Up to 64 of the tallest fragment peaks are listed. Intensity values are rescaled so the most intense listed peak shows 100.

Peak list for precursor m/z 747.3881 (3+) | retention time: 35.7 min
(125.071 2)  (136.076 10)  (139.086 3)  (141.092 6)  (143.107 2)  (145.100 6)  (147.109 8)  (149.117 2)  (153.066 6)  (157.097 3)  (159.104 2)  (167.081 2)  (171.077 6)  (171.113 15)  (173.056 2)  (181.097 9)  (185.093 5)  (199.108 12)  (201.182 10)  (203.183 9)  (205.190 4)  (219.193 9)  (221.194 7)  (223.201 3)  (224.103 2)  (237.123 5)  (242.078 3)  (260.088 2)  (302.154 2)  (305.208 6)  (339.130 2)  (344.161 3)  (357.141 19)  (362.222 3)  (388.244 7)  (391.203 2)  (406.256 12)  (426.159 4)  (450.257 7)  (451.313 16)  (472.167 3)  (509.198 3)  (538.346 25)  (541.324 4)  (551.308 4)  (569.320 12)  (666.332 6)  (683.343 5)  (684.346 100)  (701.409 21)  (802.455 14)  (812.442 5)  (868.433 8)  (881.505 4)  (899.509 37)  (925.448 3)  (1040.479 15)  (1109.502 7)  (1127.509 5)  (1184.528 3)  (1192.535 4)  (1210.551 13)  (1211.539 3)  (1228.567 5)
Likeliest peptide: (+304.21)-TYDPSGDSTLPTYSK(+304.21) 99%
Chemical formula: C85[13C]14H154N22[15N]2O34
Precursor mass error: -2.0 ppm
Matched intensity: 74%
Cleavages seen: 13 of 14
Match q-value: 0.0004
Residues the ladder does not order: P4-S5
Identified fragments: 136.076 (Y immonium), 157.097 (int(PS-28)), 167.081 (int(PS-18)), 171.113 (int(PT-28)), 173.056 (int(GD)), 181.097 (int(PT-18)), 185.093 (int(PS)), 199.108 (int(PT)), 242.078 (int(SGD-18)), 260.088 (int(SGD)), 305.208 (cleaved tag), 357.141 (int(DPSG)), 406.256 (b1), 450.257 (y5^2+), 451.313 (y1), 538.346 (y2), 541.324 (a2), 551.308 (b2-18), 569.320 (b2), 666.332 (b3-18), 684.346 (b3), 701.409 (y3), 802.455 (y4), 868.433 (b5), 881.505 (y5-18), 899.509 (y5), 925.448 (b6), 1040.479 (b7), 1109.502 (b8-18), 1127.509 (b8), 1210.551 (b9-18), 1228.567 (b9)

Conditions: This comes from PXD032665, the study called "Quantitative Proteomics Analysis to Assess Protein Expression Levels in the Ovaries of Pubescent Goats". Taxonomy: Capra hircus. Sample conditions: strain: Anhui white goat; material: ovary; itraq mix: prepubertal and pubertal ovaries. Digestion protease: trypsin. Note that the instrument was Q Exactive HF.